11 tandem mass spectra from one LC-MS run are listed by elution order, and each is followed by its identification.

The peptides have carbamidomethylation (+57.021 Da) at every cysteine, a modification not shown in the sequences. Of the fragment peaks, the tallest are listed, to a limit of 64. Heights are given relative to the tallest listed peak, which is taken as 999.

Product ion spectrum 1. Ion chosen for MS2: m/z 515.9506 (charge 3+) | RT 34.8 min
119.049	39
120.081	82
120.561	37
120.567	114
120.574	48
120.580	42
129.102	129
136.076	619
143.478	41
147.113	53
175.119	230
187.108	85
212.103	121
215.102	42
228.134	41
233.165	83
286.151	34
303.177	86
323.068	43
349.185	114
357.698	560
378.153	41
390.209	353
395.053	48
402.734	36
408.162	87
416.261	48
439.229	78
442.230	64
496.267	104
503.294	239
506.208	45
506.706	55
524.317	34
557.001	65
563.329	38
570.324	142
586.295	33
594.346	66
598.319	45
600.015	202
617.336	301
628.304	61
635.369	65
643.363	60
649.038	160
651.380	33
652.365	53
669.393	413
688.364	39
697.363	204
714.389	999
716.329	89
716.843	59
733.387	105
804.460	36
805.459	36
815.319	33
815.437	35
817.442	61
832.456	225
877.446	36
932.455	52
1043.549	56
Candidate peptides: {"VKNLDVYPNISQR": 0.98}
Mass error: -0.7 ppm; Bond coverage: 8 of 12
Labelled peaks: 175.119 (y1), 303.177 (y2), 390.209 (y3), 503.294 (y4), 617.336 (y5), 714.389 (y6), 357.698 (y6^2), 877.446 (y7), 439.229 (y7^2), 570.324 (b5), 669.393 (b6), 832.456 (b7), 1043.549 (b9), 286.151 (y2-NH3), 697.363 (y6-NH3), 349.185 (y6-NH3^2), 651.380 (b6-H2O), 652.365 (b6-NH3), 804.460 (a7), 187.108 (DV-CO internal), 212.103 (PN internal), 215.102 (DV internal), 228.134 (NL internal), 442.230 (NLDV internal), 136.076 (imm Y), 805.459 (a7 13C)

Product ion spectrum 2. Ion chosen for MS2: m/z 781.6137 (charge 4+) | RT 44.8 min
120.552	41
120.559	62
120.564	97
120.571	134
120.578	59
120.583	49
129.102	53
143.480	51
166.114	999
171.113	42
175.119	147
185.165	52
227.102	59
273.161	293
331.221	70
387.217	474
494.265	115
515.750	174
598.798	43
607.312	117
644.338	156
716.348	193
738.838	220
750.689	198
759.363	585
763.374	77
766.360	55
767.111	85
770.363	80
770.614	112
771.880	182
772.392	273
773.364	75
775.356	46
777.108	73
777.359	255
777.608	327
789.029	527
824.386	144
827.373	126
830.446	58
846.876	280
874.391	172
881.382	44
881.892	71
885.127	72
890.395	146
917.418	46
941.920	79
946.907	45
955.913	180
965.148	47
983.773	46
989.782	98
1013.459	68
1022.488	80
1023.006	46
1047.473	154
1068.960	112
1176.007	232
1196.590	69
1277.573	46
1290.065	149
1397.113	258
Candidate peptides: {"RALTSDDDRPYADTDSMPEVDLDVDRR": 0.99}
Mass error: +1.5 ppm; Bond coverage: 16 of 26
Labelled peaks: 175.119 (y1), 331.221 (y2), 166.114 (y2^2), 273.161 (y4^2), 387.217 (y6^2), 494.265 (y8^2), 607.312 (y10^2), 716.348 (y12^2), 824.386 (y14^2), 881.892 (y15^2), 917.418 (y16^2), 1047.473 (y18^2), 750.689 (y19^3), 789.029 (y20^3), 827.373 (y21^3), 989.782 (y26^3), 644.338 (b6), 759.363 (b7), 874.391 (b8), 515.750 (b9^2), 738.838 (b13^2), 846.876 (b15^2), 890.395 (b16^2), 955.913 (b17^2), 1068.960 (b19^2), 1176.007 (b21^2), 1290.065 (b23^2), 1397.113 (b25^2), 983.773 (b26^3), 1196.590 (y10-NH3), 598.798 (y10-NH3^2), 1013.459 (b9-NH3), 881.382 (b16-H2O^2), 946.907 (b17-H2O^2), 777.108 (parent-H2O^4), 777.359 (parent-NH3^4), 227.102 (PE internal), 777.608 (parent-NH3^4 13C)

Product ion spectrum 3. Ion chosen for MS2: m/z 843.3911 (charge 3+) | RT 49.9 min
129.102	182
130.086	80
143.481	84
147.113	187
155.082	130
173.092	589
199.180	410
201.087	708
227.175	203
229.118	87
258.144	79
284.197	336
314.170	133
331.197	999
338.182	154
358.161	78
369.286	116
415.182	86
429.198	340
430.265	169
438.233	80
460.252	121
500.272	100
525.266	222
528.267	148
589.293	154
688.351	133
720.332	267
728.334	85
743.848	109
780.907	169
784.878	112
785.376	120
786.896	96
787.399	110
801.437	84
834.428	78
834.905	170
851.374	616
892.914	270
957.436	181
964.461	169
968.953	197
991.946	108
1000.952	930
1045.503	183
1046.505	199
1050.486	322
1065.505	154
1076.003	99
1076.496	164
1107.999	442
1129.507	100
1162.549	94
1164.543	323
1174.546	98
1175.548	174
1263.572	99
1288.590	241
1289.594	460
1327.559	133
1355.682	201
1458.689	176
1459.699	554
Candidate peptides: {"AELDVSESELKDM(ox)TIMMEQGQK": 0.99}
Mass error: +0.9 ppm; Bond coverage: 16 of 21
Labelled peaks: 147.113 (y1), 460.252 (y4), 589.293 (y5), 720.332 (y6), 851.374 (y7), 964.461 (y8), 1065.505 (y9), 1327.559 (y11), 728.334 (y12^2), 784.878 (y13^2), 892.914 (y15^2), 957.436 (y16^2), 1000.952 (y17^2), 1050.486 (y18^2), 1107.999 (y19^2), 1164.543 (y20^2), 201.087 (b2), 314.170 (b3), 429.198 (b4), 528.267 (b5), 129.102 (y1-H2O), 130.086 (y1-NH3), 258.144 (y2-NH3), 1263.572 (y11-CH4SO), 968.953 (y17-CH4SO^2), 991.946 (y17-H2O^2), 1076.003 (y19-CH4SO^2), 173.092 (a2), 500.272 (a5), 229.118 (LD internal), 358.161 (ELD internal), 785.376 (y13^2 13C), 1076.496 (y19-CH4SO^2 13C)

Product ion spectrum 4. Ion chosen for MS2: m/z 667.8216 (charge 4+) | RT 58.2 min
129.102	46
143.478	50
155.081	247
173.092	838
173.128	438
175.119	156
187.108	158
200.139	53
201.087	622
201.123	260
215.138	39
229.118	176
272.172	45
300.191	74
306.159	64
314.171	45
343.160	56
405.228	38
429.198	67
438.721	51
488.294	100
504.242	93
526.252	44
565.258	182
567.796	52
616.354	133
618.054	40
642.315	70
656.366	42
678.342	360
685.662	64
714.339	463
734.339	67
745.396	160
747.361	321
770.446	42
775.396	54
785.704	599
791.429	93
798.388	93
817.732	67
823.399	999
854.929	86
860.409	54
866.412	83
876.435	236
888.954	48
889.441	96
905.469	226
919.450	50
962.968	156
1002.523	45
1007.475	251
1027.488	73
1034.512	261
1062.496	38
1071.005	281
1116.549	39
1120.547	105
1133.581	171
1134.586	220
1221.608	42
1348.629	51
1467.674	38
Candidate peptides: {"AELDVSESELKDMTIMMEQGQKR": 0.99}
Mass error: +0.7 ppm; Bond coverage: 18 of 22
Labelled peaks: 175.119 (y1), 488.294 (y4), 616.354 (y5), 745.396 (y6), 876.435 (y7), 438.721 (y7^2), 1007.475 (y8), 504.242 (y8^2), 1221.608 (y10), 1467.674 (y12), 734.339 (y12^2), 798.388 (y13^2), 854.929 (y14^2), 919.450 (y15^2), 962.968 (y16^2), 642.315 (y16^3), 1027.488 (y17^2), 1071.005 (y18^2), 714.339 (y18^3), 747.361 (y19^3), 785.704 (y20^3), 823.399 (y21^3), 866.412 (y22^3), 201.087 (b2), 314.171 (b3), 429.198 (b4), 1062.496 (y18-NH3^2), 173.092 (a2), 187.108 (VS internal), 201.123 (LD-CO internal), 215.138 (TI internal), 229.118 (LD internal)

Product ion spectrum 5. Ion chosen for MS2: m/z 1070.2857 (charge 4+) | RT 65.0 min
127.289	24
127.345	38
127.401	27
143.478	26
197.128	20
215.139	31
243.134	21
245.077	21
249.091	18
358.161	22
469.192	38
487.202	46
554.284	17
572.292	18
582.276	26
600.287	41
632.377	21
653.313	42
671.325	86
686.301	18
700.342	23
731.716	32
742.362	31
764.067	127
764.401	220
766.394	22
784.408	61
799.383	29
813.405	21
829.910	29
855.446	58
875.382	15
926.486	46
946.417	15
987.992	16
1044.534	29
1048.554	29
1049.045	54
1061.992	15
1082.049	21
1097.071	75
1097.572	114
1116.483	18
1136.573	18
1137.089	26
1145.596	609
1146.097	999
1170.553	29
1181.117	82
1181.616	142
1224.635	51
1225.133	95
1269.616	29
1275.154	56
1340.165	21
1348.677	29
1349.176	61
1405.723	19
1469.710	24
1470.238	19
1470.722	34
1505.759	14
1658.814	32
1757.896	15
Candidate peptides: {"ELEDIALAADEVAELM(ox)TSAPPPQLVGPSAEMREEIQNIGK": 0.90}
Mass error: +1.3 ppm; Bond coverage: 18 of 39
Labelled peaks: 1658.814 (y15), 829.910 (y15^2), 1757.896 (y16), 1097.071 (y20^2), 731.716 (y20^3), 1145.596 (y21^2), 764.067 (y21^3), 1181.117 (y22^2), 1224.635 (y23^2), 1275.154 (y24^2), 1348.677 (y25^2), 243.134 (b2), 487.202 (b4), 600.287 (b5), 671.325 (b6), 784.408 (b7), 855.446 (b8), 926.486 (b9), 1170.553 (b11), 1269.616 (b12), 1469.710 (b14), 1137.089 (y21-NH3^2), 1340.165 (y25-NH3^2), 469.192 (b4-H2O), 582.276 (b5-H2O), 653.313 (b6-H2O), 766.394 (b7-H2O), 215.139 (a2), 572.292 (a5), 245.077 (ED internal), 249.091 (M(ox)T internal), 358.161 (LED internal), 632.377 (PPPQLV internal), 764.401 (y21^3 13C), 1097.572 (y20^2 13C), 1146.097 (y21^2 13C), 1181.616 (y22^2 13C), 1225.133 (y23^2 13C), 1349.176 (y25^2 13C), 1470.722 (b14 13C)

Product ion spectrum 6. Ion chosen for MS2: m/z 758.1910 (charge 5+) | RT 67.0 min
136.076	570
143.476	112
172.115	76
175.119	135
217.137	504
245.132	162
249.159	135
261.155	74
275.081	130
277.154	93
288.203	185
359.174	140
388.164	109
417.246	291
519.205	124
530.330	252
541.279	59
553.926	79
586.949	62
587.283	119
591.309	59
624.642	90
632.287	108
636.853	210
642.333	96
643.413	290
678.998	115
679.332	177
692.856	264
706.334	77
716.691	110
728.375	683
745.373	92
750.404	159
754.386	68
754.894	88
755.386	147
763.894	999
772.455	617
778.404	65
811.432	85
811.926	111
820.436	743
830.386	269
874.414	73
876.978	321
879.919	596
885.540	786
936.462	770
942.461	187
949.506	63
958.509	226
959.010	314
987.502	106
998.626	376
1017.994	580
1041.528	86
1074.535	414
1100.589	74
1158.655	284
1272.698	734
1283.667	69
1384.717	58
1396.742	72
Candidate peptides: {"AM(ox)NGVTEKDRPSVEEVIYLLAATELVHVDSDKNK": 0.90}
Mass error: +1.1 ppm; Bond coverage: 14 of 33
Labelled peaks: 261.155 (y2), 591.309 (y5), 706.334 (y6), 942.461 (y8), 1041.528 (y9), 1283.667 (y11), 642.333 (y11^2), 1384.717 (y12), 692.856 (y12^2), 728.375 (y13^2), 763.894 (y14^2), 820.436 (y15^2), 876.978 (y16^2), 958.509 (y17^2), 830.386 (b15^2), 553.926 (b15^3), 879.919 (b16^2), 586.949 (b16^3), 936.462 (b17^2), 624.642 (b17^3), 1017.994 (b18^2), 678.998 (b18^3), 1074.535 (b19^2), 716.691 (b19^3), 754.386 (b20^3), 754.894 (y14-H2O^2), 755.386 (y14-NH3^2), 811.432 (y15-H2O^2), 811.926 (y15-NH3^2), 949.506 (y17-H2O^2), 249.159 (IY-CO internal), 277.154 (IY internal), 136.076 (imm Y), 587.283 (b16^3 13C), 679.332 (b18^3 13C), 959.010 (y17^2 13C)

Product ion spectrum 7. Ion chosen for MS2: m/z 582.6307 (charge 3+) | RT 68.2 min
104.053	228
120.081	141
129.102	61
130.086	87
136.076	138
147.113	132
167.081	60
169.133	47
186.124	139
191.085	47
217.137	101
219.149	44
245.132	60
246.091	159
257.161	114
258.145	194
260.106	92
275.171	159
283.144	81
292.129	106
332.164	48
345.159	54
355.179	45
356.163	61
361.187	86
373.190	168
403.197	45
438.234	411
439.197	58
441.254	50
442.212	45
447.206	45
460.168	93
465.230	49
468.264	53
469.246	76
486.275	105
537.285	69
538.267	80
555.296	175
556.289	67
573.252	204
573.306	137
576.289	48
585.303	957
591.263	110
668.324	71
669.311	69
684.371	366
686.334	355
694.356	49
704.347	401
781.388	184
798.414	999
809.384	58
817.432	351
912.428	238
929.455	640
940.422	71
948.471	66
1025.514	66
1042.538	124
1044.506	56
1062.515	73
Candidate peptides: {"QMLISMLMNVFYQK": 0.99}
Mass error: -0.7 ppm; Bond coverage: 12 of 13
Labelled peaks: 147.113 (y1), 275.171 (y2), 438.234 (y3), 585.303 (y4), 684.371 (y5), 798.414 (y6), 929.455 (y7), 465.230 (y7^2), 1042.538 (y8), 260.106 (b2), 373.190 (b3), 486.275 (b4), 573.306 (b5), 704.347 (b6), 817.432 (b7), 948.471 (b8), 1062.515 (b9), 129.102 (y1-H2O), 130.086 (y1-NH3), 257.161 (y2-H2O), 258.145 (y2-NH3), 781.388 (y6-NH3), 912.428 (y7-NH3), 1025.514 (y8-NH3), 355.179 (b3-H2O), 356.163 (b3-NH3), 468.264 (b4-H2O), 469.246 (b4-NH3), 555.296 (b5-H2O), 686.334 (b6-H2O), 1044.506 (b9-H2O), 217.137 (ML-CO internal), 245.132 (ML internal), 246.091 (MN internal), 292.129 (YQ internal), 332.164 (ISM internal), 345.159 (MNV internal), 361.187 (NVF internal), 439.197 (FYQ internal), 538.267 (VFYQ internal), 104.053 (imm M), 120.081 (imm F), 136.076 (imm Y)

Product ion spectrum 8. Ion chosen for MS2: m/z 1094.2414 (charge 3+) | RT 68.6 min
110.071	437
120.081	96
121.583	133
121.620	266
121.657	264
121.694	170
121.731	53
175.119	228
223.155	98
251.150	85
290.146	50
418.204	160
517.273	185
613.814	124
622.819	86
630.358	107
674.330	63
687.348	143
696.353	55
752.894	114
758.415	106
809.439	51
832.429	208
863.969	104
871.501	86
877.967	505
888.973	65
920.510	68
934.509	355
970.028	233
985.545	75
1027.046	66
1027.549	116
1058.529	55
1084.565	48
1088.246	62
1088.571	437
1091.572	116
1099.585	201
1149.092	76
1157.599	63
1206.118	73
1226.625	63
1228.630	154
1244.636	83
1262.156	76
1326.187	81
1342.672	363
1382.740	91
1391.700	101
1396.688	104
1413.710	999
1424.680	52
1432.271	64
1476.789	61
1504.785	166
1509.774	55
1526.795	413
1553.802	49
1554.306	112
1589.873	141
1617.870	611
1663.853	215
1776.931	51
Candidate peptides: {"MGETVRPSSIVSFLLHIANENNLQIVQDR": 0.99}
Mass error: -0.3 ppm; Bond coverage: 20 of 28
Labelled peaks: 175.119 (y1), 290.146 (y2), 418.204 (y3), 517.273 (y4), 630.358 (y5), 758.415 (y6), 871.501 (y7), 985.545 (y8), 1099.585 (y9), 1228.630 (y10), 1342.672 (y11), 1413.710 (y12), 1526.795 (y13), 1663.853 (y14), 832.429 (y14^2), 1776.931 (y15), 888.973 (y15^2), 674.330 (b6), 1058.529 (b10), 1157.599 (b11), 1244.636 (b12), 622.819 (b12^2), 1391.700 (b13), 696.353 (b13^2), 1504.785 (b14), 752.894 (b14^2), 1617.870 (b15), 809.439 (b15^2), 877.967 (b16^2), 934.509 (b17^2), 970.028 (b18^2), 1027.046 (b19^2), 1091.572 (b20^2), 1262.156 (b23^2), 1326.187 (b24^2), 1382.740 (b25^2), 1432.271 (b26^2), 1553.802 (b28^2), 1396.688 (y12-NH3), 1509.774 (y13-NH3), 1226.625 (b12-H2O), 613.814 (b12-H2O^2), 687.348 (b13-H2O^2), 1476.789 (a14), 1589.873 (a15), 1088.246 (parent-H2O^3), 1088.571 (parent-NH3^3), 223.155 (LH-CO internal), 251.150 (LH internal), 110.071 (imm H), 120.081 (imm F), 1027.549 (b19^2 13C), 1554.306 (b28^2 13C)

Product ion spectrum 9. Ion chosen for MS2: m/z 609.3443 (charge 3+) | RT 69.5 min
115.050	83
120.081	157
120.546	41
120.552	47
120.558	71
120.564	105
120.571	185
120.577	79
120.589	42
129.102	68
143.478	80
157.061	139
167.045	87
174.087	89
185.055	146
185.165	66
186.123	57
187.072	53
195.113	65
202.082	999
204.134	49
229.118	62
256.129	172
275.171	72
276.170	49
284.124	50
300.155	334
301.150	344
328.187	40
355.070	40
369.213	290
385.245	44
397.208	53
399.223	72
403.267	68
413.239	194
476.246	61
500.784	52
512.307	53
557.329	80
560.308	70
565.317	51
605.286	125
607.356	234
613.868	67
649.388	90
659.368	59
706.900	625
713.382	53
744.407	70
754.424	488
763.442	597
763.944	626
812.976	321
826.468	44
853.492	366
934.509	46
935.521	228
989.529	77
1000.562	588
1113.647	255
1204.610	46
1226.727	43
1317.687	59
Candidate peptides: {"SNVIDALLFVFGFKAGK": 0.99}
Mass error: -1.5 ppm; Bond coverage: 13 of 16
Labelled peaks: 204.134 (y2), 275.171 (y3), 403.267 (y4), 607.356 (y6), 754.424 (y7), 853.492 (y8), 1000.562 (y9), 500.784 (y9^2), 1113.647 (y10), 557.329 (y10^2), 1226.727 (y11), 613.868 (y11^2), 649.388 (y12^2), 706.900 (y13^2), 763.442 (y14^2), 812.976 (y15^2), 202.082 (b2), 301.150 (b3), 713.382 (b7), 826.468 (b8), 129.102 (y1-H2O), 186.123 (y2-H2O), 185.055 (b2-NH3), 284.124 (b3-NH3), 397.208 (b4-NH3), 174.087 (a2), 187.072 (DA internal), 229.118 (ID internal), 276.170 (FK internal), 300.155 (IDA internal), 328.187 (VID internal), 399.223 (VIDA internal), 413.239 (IDAL internal), 120.081 (imm F), 763.944 (y14^2 13C)

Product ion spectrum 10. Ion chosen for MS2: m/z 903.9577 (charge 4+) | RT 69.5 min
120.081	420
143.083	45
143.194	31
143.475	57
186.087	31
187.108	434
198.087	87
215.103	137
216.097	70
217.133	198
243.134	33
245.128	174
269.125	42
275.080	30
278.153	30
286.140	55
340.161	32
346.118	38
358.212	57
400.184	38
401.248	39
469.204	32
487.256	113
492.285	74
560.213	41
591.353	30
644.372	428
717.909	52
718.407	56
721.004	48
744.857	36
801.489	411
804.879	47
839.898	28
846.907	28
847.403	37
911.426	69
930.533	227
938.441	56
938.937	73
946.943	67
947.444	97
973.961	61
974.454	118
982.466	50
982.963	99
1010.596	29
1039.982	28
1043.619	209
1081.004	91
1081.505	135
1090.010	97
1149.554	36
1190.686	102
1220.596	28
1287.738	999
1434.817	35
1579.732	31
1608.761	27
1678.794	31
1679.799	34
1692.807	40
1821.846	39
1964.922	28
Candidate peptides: {"DVANCLFTALSHSYLEAANTFPFIEPLVTLMK": 0.99}
Mass error: -0.8 ppm; Bond coverage: 18 of 31
Labelled peaks: 278.153 (y2), 492.285 (y4), 591.353 (y5), 801.489 (y7), 401.248 (y7^2), 930.533 (y8), 1043.619 (y9), 1190.686 (y10), 1287.738 (y11), 644.372 (y11^2), 1434.817 (y12), 717.909 (y12^2), 215.103 (b2), 286.140 (b3), 400.184 (b4), 560.213 (b5), 1579.732 (b14), 1692.807 (b15), 846.907 (b15^2), 1821.846 (b16), 911.426 (b16^2), 946.943 (b17^2), 982.466 (b18^2), 1090.010 (b20^2), 938.441 (b17-NH3^2), 1081.004 (b20-H2O^2), 1081.505 (b20-NH3^2), 187.108 (a2), 143.083 (AA internal), 186.087 (AN internal), 198.087 (NT-H2O internal), 216.097 (NT internal), 217.133 (FP-CO internal), 243.134 (LE internal), 245.128 (FP internal), 275.080 (NC internal), 346.118 (ANC internal), 358.212 (PFI internal), 487.256 (PFIE internal), 120.081 (imm F), 718.407 (y12^2 13C), 847.403 (b15^2 13C), 938.937 (b17-NH3^2 13C), 947.444 (b17^2 13C), 982.963 (b18^2 13C)

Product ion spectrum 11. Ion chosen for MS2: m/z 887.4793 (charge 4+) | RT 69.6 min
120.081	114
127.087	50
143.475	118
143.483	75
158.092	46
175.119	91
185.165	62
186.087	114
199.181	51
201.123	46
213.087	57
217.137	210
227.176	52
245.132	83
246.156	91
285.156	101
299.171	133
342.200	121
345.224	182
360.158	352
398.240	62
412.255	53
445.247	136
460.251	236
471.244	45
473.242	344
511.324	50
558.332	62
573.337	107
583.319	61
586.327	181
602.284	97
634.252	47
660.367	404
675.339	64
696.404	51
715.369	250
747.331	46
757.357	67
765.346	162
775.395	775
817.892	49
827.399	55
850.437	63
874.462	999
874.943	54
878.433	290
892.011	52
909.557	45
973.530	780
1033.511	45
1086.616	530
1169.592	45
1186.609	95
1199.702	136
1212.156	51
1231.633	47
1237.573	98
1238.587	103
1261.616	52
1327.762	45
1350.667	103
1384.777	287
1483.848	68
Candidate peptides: {"MIDLIEYPDFISNTILNAVGQILVVDSLDVAR": 0.90}
Mass error: +5.3 ppm; Bond coverage: 22 of 31
Labelled peaks: 175.119 (y1), 246.156 (y2), 345.224 (y3), 460.251 (y4), 573.337 (y5), 660.367 (y6), 775.395 (y7), 874.462 (y8), 973.530 (y9), 1086.616 (y10), 1199.702 (y11), 1327.762 (y12), 1384.777 (y13), 1483.848 (y14), 245.132 (b2), 360.158 (b3), 473.242 (b4), 586.327 (b5), 715.369 (b6), 878.433 (b7), 1237.573 (b10), 1350.667 (b11), 158.092 (y1-NH3), 217.137 (a2), 445.247 (a4), 558.332 (a5), 850.437 (a7), 186.087 (NA internal), 199.181 (LI-CO internal), 201.123 (IS internal), 213.087 (PD internal), 227.176 (LI internal), 285.156 (NAV internal), 299.171 (LNA internal), 342.200 (IDL internal), 398.240 (LNAV internal), 412.255 (ILNA internal), 471.244 (DLIE internal), 120.081 (imm F), 1238.587 (b10 13C)

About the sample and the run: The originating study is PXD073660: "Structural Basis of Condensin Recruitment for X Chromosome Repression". The biological source of the sample is Caenorhabditis elegans. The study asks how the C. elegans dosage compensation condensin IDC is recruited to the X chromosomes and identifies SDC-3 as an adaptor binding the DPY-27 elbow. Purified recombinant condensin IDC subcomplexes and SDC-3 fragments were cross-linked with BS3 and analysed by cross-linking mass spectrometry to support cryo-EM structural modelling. Recorded for this sample: treatment: BS3 cross-linking; dose: 0.5 mM BS3; extract: in-gel trypsin digest of cross-linked bands. Proteins were digested with trypsin. These spectra were measured on Orbitrap Ascend.